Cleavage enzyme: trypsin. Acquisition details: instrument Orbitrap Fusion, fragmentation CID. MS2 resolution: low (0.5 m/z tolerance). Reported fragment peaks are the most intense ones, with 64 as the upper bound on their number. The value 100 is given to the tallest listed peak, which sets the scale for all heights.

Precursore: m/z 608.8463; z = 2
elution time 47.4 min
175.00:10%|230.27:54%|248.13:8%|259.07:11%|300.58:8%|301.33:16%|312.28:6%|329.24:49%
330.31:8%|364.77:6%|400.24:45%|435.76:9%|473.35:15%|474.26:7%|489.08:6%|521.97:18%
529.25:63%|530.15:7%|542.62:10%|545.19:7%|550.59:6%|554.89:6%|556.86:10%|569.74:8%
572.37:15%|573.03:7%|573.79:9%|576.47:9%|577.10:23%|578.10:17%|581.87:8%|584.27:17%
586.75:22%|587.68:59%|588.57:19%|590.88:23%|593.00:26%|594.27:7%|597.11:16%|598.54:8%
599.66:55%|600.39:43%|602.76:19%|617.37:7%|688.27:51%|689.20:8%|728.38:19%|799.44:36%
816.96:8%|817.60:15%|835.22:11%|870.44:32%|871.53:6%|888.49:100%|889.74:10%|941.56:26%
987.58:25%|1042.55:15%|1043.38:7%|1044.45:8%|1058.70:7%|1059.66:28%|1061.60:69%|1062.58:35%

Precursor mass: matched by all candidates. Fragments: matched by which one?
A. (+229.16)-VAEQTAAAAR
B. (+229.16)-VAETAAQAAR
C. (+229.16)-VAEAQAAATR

Answer: C
A count of matched b and y ions gives 9 for A, 10 for B and 15 for C.

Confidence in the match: 99%
Identified fragments:
175.00	y1
259.07	y2-NH3
301.33	a1
329.24	b1
400.24	b2
529.25	b3
530.15	b3 isotope
572.37	a4
599.66	precursor-H2O²⁺
617.37	y6
688.27	y7
689.20	y7 isotope
728.38	b5
799.44	b6
870.44	b7
871.53	b7 isotope
888.49	y9
941.56	b8
1042.55	b9
1043.38	b9 isotope